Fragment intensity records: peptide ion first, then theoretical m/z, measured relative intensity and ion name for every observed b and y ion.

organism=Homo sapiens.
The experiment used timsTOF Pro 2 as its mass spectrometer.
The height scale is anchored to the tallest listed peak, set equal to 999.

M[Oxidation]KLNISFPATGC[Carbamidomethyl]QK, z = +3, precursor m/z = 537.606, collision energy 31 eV
381.1842   714 <y7²⁺>
389.2217   122 <b3>
435.2020   621 <y3>
454.7184   365 <y8²⁺>
492.2235   508 <y4>
503.2646   470 <b4>
588.8077   638 <b11²⁺>
593.2712   600 <y5>
616.3487   999 <b5>
664.3083   596 <y6>
668.3399   982 <y12²⁺>
703.3807   382 <b6>
761.3610   798 <y7>
850.4492   424 <b7>
908.4294   571 <y8>
995.4615   311 <y9>

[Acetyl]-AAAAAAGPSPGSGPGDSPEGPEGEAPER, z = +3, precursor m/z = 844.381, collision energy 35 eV
256.1292   338 <b3>
327.1663   177 <b4>
398.2034   999 <b5>
401.2143   576 <y3>
469.2405   695 <b6>
471.2198   82 <y9²⁺>
472.2514   442 <y4>
526.2620   338 <b7>
584.2675   655 <y11²⁺>
601.2940   210 <y5>
623.3148   384 <b8>
627.7835   426 <y12²⁺>
658.3155   436 <y6>
710.3468   326 <b9>
762.3340   524 <y15²⁺>
787.3581   274 <y7>
790.8448   244 <y16²⁺>
834.3608   390 <y17²⁺>
864.4210   299 <b11>
884.4108   521 <y8>
911.3979   381 <y19²⁺>
941.4323   344 <y9>
1003.4403   347 <y21²⁺>
1031.9510   241 <y22²⁺>
1067.4696   280 <y23²⁺>
1070.4749   341 <y10>
1102.9882   274 <y24²⁺>
1138.5067   128 <y25²⁺>
1167.5277   189 <y11>
1254.5597   134 <y12>
1277.5757   73 <b16>

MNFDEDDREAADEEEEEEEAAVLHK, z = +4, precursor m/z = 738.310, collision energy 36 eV
246.0907   618 <b2>
284.1717   471 <y2>
397.2558   514 <y3>
448.7455   713 <y8²⁺>
496.3242   873 <y4>
508.1860   262 <b4>
512.1954   189 <b8²⁺>
567.3613   999 <y5>
577.7880   957 <y10²⁺>
638.3984   685 <y6>
647.7538   768 <b11²⁺>
767.4410   496 <y7>
769.7886   548 <b13²⁺>
834.3099   381 <b14²⁺>
867.2825   395 <b7>
896.4836   374 <y8>
963.3525   265 <b16²⁺>
1025.5262   346 <y9>
1027.8738   402 <b17²⁺>
1154.5688   255 <y10>
1277.4878   346 <b22²⁺>
1283.6113   276 <y11>
1294.5005   262 <b11>

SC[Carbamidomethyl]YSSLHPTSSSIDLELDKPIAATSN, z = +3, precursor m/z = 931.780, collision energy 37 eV
321.1405   999 <y3>
392.1776   456 <y4>
411.1333   369 <b3>
761.8276   340 <b14²⁺>
801.4465   288 <y8>
818.3696   200 <b15²⁺>
835.3403   372 <b7>
880.9493   410 <y17²⁺>
882.8909   566 <b16²⁺>
916.4734   375 <y9>
939.4329   310 <b17²⁺>
996.9464   394 <b18²⁺>
1029.5575   398 <y10>
1158.6001   443 <y11>
1237.0994   488 <b23²⁺>
1287.6233   307 <b24²⁺>

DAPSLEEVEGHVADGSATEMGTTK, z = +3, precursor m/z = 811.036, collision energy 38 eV
284.1241   771 <b3>
349.2082   412 <y3>
371.1561   655 <b4>
406.2296   843 <y4>
484.2402   260 <b5>
537.2701   356 <y5>
582.7620   647 <b11²⁺>
613.2828   596 <b6>
632.2962   767 <b12²⁺>
702.8248   500 <y14²⁺>
731.3356   507 <y15²⁺>
742.3254   476 <b7>
767.3604   456 <y7>
795.8569   396 <y16²⁺>
838.3975   440 <y8>
841.3938   400 <b8>
845.3911   556 <y17²⁺>
909.9124   999 <y18²⁺>
970.4364   440 <b9>
974.4337   631 <y19²⁺>
982.4510   192 <y10>
1030.9757   576 <y20²⁺>
1074.4917   627 <y21²⁺>
1092.4735   100 <b22²⁺>
1097.4779   344 <y11>
1123.0181   559 <y22²⁺>
1164.5167   536 <b11>
1168.5150   360 <y12>
1267.5835   312 <y13>

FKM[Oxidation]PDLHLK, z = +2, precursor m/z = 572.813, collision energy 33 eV
423.2061   577 <b3>
510.3398   880 <y4>
625.3668   859 <y5>
722.4196   592 <y6>
748.3698   777 <b6>
869.4550   644 <y7>
885.4287   999 <b7>
998.5128   843 <b8>